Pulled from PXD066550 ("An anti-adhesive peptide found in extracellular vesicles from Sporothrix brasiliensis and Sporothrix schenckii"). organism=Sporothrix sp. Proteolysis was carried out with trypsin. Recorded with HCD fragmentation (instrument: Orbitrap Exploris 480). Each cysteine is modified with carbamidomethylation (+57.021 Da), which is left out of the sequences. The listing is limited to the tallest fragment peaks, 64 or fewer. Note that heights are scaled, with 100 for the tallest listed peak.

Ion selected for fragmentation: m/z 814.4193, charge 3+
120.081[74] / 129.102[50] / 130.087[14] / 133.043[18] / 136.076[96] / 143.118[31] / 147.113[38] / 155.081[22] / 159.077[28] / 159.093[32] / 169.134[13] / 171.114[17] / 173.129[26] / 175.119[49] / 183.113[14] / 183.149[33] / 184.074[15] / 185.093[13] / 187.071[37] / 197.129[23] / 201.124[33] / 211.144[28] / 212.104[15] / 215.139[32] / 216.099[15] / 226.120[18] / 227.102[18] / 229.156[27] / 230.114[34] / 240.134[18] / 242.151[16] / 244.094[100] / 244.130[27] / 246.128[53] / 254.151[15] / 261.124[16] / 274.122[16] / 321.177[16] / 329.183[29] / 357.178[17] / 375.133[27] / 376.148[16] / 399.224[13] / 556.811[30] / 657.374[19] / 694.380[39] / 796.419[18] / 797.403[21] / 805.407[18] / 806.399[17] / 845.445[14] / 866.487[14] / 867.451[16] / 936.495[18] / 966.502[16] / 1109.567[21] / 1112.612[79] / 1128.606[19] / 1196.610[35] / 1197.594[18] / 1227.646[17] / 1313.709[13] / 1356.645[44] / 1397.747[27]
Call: DAGITVMNEIGLDPGIDHLYAVK
Confidence: 0.90
Calculated mass: 2440.2308 Da | Precursor mass error: +2.2 ppm | Backbone bonds with an ion: 7 of 22 | Residues the ladder does not order: D1-A2, T5-I10, G11-L12, P14-V22
Marked peaks: 129.102: y1-H2O; 130.087: y1-NH3; 136.076: imm. Y; 147.113: y1; 159.077: a2; 187.071: b2; 216.099: a3; 229.156: y2-NH3; 242.151: AGI internal; 244.094: b3; 329.183: a4; 357.178: b4; 375.133: MNE internal; 399.224: IGLD internal; 556.811: y10²⁺; 1112.612: y10; 1196.610: b12-H2O; 1197.594: b12-NH3; 1227.646: y11; 1397.747: y13